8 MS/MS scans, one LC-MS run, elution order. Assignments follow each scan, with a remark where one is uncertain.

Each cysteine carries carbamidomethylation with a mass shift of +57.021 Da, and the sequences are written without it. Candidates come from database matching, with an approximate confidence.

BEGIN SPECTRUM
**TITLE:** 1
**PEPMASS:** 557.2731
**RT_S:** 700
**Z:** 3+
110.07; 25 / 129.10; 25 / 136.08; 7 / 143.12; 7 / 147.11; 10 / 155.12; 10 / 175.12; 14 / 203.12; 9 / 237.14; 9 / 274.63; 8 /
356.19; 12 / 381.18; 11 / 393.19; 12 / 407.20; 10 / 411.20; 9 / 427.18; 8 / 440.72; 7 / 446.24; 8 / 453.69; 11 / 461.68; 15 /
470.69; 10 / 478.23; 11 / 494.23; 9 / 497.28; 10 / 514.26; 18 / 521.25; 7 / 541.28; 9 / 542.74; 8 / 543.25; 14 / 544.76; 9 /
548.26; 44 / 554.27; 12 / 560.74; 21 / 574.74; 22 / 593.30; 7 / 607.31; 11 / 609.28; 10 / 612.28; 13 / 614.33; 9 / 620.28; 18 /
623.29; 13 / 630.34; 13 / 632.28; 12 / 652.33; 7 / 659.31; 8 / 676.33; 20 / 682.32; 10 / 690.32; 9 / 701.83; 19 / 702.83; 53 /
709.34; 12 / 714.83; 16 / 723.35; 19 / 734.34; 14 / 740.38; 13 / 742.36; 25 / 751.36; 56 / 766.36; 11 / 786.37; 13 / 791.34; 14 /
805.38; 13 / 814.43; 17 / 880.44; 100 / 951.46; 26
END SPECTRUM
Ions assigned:
y5: 548.26
y5²⁺: 274.63
y7: 676.33
y8: 791.34
b5: 614.33
b6²⁺: 356.19
a2: 143.12
immonium H: 110.07
Putative peptide: VAKEWPPADGAPASHH, 0.90
PTMs: none; Molecular formula: C75H108N22O22; Precursor error: -2.0 ppm; From protein: Uncharacterized protein (PPAR00522_LOCUS7247, A0A7S0YDU0); Location: 110-125; Order not shown by the fragments: V1-W5, P7-A8, G10-A11, P12-H16

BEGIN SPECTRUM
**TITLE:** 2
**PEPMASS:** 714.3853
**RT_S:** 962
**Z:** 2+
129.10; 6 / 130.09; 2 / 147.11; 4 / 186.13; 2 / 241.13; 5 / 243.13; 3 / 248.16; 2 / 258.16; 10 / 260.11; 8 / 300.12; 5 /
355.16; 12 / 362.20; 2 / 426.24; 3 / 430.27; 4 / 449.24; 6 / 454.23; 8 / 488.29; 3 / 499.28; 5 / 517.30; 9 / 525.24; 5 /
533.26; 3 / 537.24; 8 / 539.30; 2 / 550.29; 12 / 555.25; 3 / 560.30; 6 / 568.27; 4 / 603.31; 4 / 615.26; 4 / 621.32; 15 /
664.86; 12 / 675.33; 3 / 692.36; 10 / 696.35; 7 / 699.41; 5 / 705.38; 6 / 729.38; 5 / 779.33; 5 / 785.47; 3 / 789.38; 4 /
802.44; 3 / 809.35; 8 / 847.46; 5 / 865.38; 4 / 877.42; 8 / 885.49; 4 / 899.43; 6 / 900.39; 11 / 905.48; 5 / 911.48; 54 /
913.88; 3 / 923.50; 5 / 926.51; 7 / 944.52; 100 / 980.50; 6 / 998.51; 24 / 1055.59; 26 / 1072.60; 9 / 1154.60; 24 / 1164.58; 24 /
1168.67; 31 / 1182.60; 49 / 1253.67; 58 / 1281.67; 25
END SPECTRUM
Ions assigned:
y1: 147.11
y4: 430.27
y5: 517.30
y7: 729.38
y8: 885.49
y10: 1055.59
y11: 1168.67
y12²⁺: 664.86
b2: 260.11
b6: 699.41
b8: 911.48
b9: 998.51
b11: 1182.60
b12: 1281.67
y1-H2O: 129.10
y1-NH3: 130.09
y5-H2O: 499.28
b9-H2O: 980.50
b11-H2O: 1164.58
a11: 1154.60
a12: 1253.67
precursor-H2O²⁺: 705.38
PDS internal: 300.12
Putative peptide: VCIGLRPDSPSVK, 0.99
PTMs: only the fixed ones; Molecular formula: C61H106N18O19S; Precursor error: -2.9 ppm; From protein: Acetohydroxy-acid reductoisomerase (PPAR00522_LOCUS1196, A0A7S0UNF4); Location: 120-132; Order not shown by the fragments: G4-L5, P7-D8, P10-S11

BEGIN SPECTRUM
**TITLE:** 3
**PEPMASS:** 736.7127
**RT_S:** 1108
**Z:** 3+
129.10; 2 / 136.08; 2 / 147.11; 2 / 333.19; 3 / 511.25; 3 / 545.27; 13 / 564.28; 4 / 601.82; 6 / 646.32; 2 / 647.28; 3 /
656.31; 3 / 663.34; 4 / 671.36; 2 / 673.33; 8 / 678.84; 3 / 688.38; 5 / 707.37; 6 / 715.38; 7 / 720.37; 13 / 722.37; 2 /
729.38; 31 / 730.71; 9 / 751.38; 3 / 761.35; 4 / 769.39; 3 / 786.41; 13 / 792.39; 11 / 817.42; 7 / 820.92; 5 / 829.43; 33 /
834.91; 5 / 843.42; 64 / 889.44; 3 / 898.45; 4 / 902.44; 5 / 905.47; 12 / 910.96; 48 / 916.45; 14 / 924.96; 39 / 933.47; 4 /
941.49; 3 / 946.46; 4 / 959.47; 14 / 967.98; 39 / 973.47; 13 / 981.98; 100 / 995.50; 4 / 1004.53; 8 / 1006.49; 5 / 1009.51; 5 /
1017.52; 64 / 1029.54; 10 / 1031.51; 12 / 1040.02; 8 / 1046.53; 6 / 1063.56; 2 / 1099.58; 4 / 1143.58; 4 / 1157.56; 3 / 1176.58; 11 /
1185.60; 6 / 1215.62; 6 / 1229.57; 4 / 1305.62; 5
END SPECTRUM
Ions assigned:
y1: 147.11
y6: 751.38
y9: 1006.49
b6: 688.38
b7: 817.42
b9: 1046.53
b10²⁺: 601.82
b13²⁺: 729.38
b15²⁺: 843.42
b16²⁺: 924.96
b17²⁺: 981.98
b18²⁺: 1031.51
y1-H2O: 129.10
y18-H2O²⁺: 1017.52
b10-NH3: 1185.60
b13-H2O²⁺: 720.37
b14-NH3²⁺: 769.39
b15-NH3²⁺: 834.91
b17-NH3²⁺: 973.47
precursor-H2O³⁺: 730.71
PGTPMY internal: 647.28
immonium Y: 136.08
Putative peptide: RGVVFEETQRPGTPMYNVK, 0.99
PTMs: none; Molecular formula: C97H154N28O29S; Precursor error: +0.2 ppm; From protein: Elongation factor Tu, chloroplastic (PPAR00522_LOCUS3207, A0A6U0UDS7); Location: 754-772; Order not shown by the fragments: R1-E6, T8-Q9, P11-T13, P14-M15

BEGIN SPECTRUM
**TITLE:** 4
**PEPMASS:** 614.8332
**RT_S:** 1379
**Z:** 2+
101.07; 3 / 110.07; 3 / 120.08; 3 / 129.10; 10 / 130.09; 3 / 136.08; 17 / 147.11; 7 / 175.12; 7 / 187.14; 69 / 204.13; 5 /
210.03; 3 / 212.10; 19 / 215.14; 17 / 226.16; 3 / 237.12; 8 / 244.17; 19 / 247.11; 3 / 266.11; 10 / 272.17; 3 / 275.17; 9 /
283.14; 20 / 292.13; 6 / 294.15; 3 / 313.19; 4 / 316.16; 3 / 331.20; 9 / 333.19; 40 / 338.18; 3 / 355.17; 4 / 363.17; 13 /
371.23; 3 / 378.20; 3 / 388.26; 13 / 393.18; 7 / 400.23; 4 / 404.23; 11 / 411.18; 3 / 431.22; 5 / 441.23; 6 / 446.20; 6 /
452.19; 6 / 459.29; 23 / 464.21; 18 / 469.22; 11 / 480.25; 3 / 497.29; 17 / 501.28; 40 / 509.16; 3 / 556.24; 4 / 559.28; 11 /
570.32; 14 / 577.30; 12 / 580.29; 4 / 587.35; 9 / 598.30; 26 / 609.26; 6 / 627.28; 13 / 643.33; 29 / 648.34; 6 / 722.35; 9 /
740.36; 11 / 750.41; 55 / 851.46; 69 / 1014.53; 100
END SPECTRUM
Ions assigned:
y1: 147.11
y2: 204.13
y3: 275.17
y4: 388.26
y5: 459.29
y6: 587.35
y7: 750.41
y8: 851.46
y9: 1014.53
b2: 215.14
b3: 378.20
y1-H2O: 129.10
y1-NH3: 130.09
y4-NH3: 371.23
y6-NH3: 570.32
a2: 187.14
YQ internal: 292.13
QAL internal: 313.19
YQA internal: 363.17
TYQ internal: 393.18
TYQA internal: 464.21
YTYQ internal: 556.24
immonium Q: 101.07
immonium Y: 136.08
Putative peptide: TIYTYQALAGK, 0.99
PTMs: none; Molecular formula: C57H89N13O17; Precursor error: +1.6 ppm; From protein: Uncharacterized protein (PPAR00522_LOCUS5650, A0A7S0YCV8); Location: 29-39; Order not shown by the fragments: T1-I2

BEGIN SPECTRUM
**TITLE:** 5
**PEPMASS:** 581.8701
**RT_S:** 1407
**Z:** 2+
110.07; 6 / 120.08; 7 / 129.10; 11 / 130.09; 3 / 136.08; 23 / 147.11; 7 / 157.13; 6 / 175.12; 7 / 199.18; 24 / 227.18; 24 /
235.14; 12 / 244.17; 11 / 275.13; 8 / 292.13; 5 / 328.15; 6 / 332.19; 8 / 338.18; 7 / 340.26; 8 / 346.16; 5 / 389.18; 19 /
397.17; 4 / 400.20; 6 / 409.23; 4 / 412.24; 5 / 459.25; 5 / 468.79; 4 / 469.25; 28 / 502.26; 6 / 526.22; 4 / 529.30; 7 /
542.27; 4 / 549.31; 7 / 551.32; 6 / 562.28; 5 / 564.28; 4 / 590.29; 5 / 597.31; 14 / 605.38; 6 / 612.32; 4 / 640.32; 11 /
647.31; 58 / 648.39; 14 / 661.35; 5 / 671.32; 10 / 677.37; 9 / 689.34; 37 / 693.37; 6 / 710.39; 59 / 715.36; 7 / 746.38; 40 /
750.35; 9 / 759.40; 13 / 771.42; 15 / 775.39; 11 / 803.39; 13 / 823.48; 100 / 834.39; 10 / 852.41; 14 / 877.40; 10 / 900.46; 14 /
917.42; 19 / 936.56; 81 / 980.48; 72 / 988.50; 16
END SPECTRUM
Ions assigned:
y1: 147.11
y3: 332.19
y4: 469.25
y5: 597.31
y6: 710.39
y7: 823.48
y7²⁺: 412.24
y8: 936.56
y8²⁺: 468.79
b2: 227.18
b3: 340.26
y1-H2O: 129.10
y1-NH3: 130.09
y6-NH3: 693.37
a2: 199.18
immonium H: 110.07
Putative peptide: LLILLQHGQK, 0.99
PTMs: none; Molecular formula: C54H95N15O13; Precursor error: +1.9 ppm; From protein: TOG domain-containing protein (PPAR00522_LOCUS16125, A0A7S0VCH6); Location: 506-515; Order not shown by the fragments: G8-Q9
Likely interfering peptide: HHAITEYIEPYQIK [z=3] - b2 275.13, b3 346.16, b4 459.25, y4 551.32, b6 689.34

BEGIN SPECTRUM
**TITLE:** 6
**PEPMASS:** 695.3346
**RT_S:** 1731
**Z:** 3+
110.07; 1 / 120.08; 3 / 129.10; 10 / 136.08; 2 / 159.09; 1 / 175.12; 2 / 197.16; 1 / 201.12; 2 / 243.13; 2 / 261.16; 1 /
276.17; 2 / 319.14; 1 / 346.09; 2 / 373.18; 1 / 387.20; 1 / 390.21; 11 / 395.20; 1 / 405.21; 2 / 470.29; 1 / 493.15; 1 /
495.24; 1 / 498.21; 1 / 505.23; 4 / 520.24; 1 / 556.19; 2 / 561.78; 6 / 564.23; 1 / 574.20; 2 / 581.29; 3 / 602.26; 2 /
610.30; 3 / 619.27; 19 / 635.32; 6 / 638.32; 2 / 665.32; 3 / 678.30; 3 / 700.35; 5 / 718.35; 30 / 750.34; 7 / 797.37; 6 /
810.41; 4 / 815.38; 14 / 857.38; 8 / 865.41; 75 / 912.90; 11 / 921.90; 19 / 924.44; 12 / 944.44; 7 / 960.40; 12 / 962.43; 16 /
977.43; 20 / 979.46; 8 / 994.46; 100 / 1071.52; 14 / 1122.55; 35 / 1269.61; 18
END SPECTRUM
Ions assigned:
y1: 175.12
y3: 390.21
y4: 505.23
y5: 619.27
y6: 718.35
y7: 865.41
y8: 994.46
y9: 1122.55
y9²⁺: 561.78
y10: 1269.61
y10²⁺: 635.32
y12²⁺: 750.34
y14²⁺: 857.38
y15²⁺: 921.90
b4: 470.29
b6: 700.35
b7: 815.38
b8: 962.43
b10²⁺: 610.30
y3-NH3: 373.18
y5-NH3: 602.26
y8-NH3: 977.43
y15-H2O²⁺: 912.90
b7-H2O: 797.37
b8-H2O: 944.44
IE internal: 243.13
FK internal: 276.17
DDD internal: 346.09
FKE-H2O internal: 387.20
FKE internal: 405.21
DDDF internal: 493.15
immonium F: 120.08
Putative peptide: KIEVDDDFKEFVNDQSR, 0.99
PTMs: none; Molecular formula: C90H138N24O33; Precursor error: -1.8 ppm; From protein: glutamate--tRNA ligase (A6XGW7); Location: 128-144; Order not shown by the fragments: K1-I2, Q15-S16

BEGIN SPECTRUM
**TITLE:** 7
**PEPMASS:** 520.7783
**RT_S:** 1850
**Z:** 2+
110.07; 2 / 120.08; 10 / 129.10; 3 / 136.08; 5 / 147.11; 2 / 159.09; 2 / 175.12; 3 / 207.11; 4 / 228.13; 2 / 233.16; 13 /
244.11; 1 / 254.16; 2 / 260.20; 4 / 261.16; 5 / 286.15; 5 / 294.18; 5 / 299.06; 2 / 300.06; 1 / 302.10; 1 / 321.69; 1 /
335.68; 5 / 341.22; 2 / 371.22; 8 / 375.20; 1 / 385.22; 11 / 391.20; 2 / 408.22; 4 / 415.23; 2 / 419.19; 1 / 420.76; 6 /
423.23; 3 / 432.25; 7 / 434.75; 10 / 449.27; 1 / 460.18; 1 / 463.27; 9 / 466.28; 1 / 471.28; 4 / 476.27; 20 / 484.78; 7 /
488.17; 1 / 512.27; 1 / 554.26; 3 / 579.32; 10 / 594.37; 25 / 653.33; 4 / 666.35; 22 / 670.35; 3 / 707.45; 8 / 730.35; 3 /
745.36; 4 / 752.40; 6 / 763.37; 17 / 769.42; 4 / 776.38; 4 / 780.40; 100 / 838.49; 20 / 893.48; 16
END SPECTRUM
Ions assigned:
y1: 175.12
y4: 432.25
y5: 579.32
y6: 666.35
y7: 780.40
y8: 893.48
b2: 261.16
b3: 375.20
y4-NH3: 415.23
y7-NH3: 763.37
a2: 233.16
LN internal: 228.13
immonium F: 120.08
Putative peptide: FLNSFSGLR, 0.99
PTMs: none; Molecular formula: C48H73N13O13; Precursor error: -2.9 ppm; From protein: SAC domain-containing protein (PPAR00522_LOCUS1288, A0A7S0URE1); Location: 329-337; Order not shown by the fragments: S6-L8

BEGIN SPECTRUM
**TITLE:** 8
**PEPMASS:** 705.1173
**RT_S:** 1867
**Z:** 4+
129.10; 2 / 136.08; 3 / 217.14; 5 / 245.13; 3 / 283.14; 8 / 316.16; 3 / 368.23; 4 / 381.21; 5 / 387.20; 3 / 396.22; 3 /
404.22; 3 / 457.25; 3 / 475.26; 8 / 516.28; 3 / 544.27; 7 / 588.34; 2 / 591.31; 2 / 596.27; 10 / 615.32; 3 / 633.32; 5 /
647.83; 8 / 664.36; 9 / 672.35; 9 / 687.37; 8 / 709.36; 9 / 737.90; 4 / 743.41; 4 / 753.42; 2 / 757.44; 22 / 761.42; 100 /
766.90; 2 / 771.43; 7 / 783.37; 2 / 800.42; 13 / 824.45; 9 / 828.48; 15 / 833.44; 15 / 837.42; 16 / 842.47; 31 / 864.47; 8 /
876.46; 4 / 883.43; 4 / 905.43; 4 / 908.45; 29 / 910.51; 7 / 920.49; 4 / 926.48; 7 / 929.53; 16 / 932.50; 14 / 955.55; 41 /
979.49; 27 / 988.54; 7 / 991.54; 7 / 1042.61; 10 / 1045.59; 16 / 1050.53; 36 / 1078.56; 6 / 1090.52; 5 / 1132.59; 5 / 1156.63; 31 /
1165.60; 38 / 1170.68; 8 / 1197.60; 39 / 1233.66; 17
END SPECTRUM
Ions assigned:
y7: 800.42
y11: 1233.66
y13²⁺: 737.90
y16²⁺: 864.47
b6: 615.32
b11: 1090.52
y2-NH3: 245.13
y8-H2O: 910.51
y12-H2O²⁺: 672.35
b10-NH3: 926.48
Putative peptide: AVQQSTGTVAM(+15.99)GPVIQGFTKPVNDLSR, 0.60 or something else, 0.40
Likely interfering peptide: LPFAAAQIGNSYR [z=2] - y5 596.27, y6 709.36, y7 837.42, y8 908.45, y9 979.49, y10 1050.53, y11 1197.60

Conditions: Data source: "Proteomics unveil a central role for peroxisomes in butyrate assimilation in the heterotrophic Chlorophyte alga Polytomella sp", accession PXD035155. Origin (species): Polytomella sp. SAG 198.80. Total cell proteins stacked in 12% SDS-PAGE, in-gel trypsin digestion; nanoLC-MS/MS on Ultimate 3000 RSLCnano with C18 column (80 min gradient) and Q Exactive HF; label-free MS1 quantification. Experimental condition: strain: SAG 198.80; material: cells; medium: HBP medium with butyrate (1 gC/L); time: exponential growth phase. Digested with trypsin. MS used: Q Exactive HF.